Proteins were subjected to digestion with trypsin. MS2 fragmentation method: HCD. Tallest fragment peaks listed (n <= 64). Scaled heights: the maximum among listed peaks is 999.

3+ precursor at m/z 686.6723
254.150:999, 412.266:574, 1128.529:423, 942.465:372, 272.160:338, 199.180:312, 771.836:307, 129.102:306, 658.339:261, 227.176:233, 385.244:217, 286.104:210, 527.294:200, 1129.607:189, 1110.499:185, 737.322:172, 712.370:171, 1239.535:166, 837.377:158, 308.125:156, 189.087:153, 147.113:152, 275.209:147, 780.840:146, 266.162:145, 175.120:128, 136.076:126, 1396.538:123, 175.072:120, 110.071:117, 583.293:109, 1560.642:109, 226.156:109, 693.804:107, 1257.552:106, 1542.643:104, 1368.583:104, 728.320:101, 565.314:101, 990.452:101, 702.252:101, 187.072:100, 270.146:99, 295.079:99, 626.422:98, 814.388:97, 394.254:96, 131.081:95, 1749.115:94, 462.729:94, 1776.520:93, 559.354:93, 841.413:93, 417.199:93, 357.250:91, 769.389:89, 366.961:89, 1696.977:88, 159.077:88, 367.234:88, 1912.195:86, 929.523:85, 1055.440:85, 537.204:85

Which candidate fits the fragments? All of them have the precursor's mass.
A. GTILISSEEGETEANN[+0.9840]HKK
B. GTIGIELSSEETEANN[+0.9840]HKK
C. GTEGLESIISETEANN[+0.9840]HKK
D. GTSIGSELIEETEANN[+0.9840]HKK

Candidate A, GTILISSEEGETEANN[+0.9840]HKK.

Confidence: 0.98
Fragment assignments: 110.071: imm H | 129.102: y1-H2O | 131.081: a2 | 147.113: y1 | 159.077: b2 | 175.072: internal-SS | 187.072: internal-EG | 199.180: internal-IL-CO | 227.176: internal-IL | 254.150: b3-H2O | 266.162: internal-HK | 272.160: b3 | 275.209: y2 | 357.250: a4 | 367.234: b4-H2O | 385.244: b4 | 394.254: y3-H2O | 412.266: y3 | 417.199: internal-ISSE | 462.729: y8-H2O++ | 527.294: y4 | 693.804: y12++ | 712.370: y6 | 728.320: y13-H2O++ | 737.322: y13++ | 771.836: y14-H2O++ | 780.840: y14++ | 837.377: y15++ | 841.413: y7 | 942.465: y8 | 1110.499: y10-H2O | 1128.529: y10 | 1257.552: y11 | 1368.583: y12-H2O | 1542.643: y14-H2O